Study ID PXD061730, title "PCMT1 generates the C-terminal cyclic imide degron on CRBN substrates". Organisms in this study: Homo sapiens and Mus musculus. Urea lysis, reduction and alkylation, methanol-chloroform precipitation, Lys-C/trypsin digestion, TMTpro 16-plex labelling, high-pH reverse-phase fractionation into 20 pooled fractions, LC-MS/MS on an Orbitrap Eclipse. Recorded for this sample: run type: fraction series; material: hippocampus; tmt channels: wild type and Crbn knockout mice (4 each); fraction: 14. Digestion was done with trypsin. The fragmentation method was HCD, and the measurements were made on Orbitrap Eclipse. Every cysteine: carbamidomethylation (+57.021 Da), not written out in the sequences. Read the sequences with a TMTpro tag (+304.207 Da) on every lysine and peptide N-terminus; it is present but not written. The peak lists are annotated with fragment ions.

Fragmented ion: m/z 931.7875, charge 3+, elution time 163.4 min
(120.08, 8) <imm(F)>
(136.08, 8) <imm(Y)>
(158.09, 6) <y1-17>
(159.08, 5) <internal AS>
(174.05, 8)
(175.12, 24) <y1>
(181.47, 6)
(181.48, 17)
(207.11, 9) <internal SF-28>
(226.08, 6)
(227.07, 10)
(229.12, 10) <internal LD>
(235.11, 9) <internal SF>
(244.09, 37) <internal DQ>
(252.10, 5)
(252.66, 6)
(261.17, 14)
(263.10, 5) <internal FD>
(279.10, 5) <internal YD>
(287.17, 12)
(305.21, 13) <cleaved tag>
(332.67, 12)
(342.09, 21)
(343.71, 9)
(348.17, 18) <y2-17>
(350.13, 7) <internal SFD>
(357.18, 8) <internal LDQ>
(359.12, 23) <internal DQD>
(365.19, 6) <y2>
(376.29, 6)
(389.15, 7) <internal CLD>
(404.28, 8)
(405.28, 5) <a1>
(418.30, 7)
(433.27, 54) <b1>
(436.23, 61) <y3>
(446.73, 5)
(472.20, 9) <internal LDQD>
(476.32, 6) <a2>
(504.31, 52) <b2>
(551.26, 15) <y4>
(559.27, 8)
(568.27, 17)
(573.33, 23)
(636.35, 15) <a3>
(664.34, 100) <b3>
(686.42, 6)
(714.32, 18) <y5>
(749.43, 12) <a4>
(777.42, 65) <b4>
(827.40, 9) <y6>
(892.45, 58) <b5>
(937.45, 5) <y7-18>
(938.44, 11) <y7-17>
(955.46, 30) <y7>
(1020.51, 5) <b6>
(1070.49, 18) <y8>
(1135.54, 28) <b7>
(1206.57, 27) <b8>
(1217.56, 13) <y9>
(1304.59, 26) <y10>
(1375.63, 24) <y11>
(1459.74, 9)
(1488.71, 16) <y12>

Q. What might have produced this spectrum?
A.
1. QACLDQDAVIASFDQLYDAW(kyn)R 0.90

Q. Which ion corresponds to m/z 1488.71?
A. The ion observed at m/z 1488.71 is y12. It represents the last 12 residues (IASFDQLYDAWR), charge 1+.

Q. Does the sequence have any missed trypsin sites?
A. No missed cleavages.

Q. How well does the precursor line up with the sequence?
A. The theoretical m/z is 931.7873, which gives an error of +0.2 ppm.